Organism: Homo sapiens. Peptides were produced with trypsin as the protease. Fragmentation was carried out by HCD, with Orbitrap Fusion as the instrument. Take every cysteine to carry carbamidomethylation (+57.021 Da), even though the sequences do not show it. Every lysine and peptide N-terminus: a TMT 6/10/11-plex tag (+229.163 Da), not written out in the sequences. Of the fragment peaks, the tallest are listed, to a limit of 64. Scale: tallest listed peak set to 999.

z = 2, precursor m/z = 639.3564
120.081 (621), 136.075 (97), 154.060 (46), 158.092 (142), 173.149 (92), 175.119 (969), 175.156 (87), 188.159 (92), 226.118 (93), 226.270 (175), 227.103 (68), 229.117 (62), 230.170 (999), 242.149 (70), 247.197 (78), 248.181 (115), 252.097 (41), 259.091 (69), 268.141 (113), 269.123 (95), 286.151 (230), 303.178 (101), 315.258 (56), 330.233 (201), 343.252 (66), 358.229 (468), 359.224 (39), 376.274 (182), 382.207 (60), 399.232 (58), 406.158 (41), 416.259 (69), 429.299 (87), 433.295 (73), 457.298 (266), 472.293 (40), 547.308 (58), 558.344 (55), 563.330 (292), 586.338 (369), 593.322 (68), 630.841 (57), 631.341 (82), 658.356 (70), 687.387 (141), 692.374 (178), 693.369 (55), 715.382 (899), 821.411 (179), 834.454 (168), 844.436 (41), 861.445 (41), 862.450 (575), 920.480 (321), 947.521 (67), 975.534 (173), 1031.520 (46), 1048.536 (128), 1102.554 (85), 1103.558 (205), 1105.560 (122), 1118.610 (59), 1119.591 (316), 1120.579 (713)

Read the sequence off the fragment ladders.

The precursor, m/z 639.3564 with charge state 2+, has neutral mass 1276.698 Da.

Beginning at water plus a proton (19.018), read the y ions from the C-terminus:
y1 175.119: +156.101 = R
y2 303.178: +128.059 = Q
y3 416.259: +113.081 = L/I
y4 563.330: +147.071 = F
y5 692.374: +129.044 = E
y6 821.411: +129.037 = E
y7 920.480: +99.069 = V
Delta mass, final y ion to intact peptide (MH+): 357.23 = Q with the terminal +229.16

With a proton (1.007) as the starting point, the b ladder from the N-terminus reads:
b1 358.229: +357.222 = Q with the terminal +229.16
b2 457.298: +99.069 = V
b3 586.338: +129.040 = E
b4 715.382: +129.044 = E
b5 862.450: +147.068 = F
b6 975.534: +113.084 = L/I
MH+ less water exceeds the last b ion by 284.16, corresponding to possibly Q + R (order not shown)

The sequence assigned to this spectrum is QVEEFLQR, and its computed mass is 1276.698 Da. These steps cannot tell L from I.

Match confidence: secure
Labelled peaks: y1 at 175.119; y2 at 303.178; y3 at 416.259; y4 at 563.330; y5 at 692.374; y6 at 821.411; y7 at 920.480; b1 at 358.229; b2 at 457.298; b3 at 586.338; b4 at 715.382; b5 at 862.450; b6 at 975.534; y1-17 at 158.092; y2-17 at 286.151; y3-17 at 399.232; b5-18 at 844.436; a1 at 330.233; a2 at 429.299; a3 at 558.344; a4 at 687.387; a5 at 834.454; p-17^2 at 630.841; int. VE at 229.117; int. LQ at 242.149; int. EE at 259.091; int. EEF at 406.158; Imm-F at 120.081; tag ion at 230.170; p-17^2 isotope at 631.341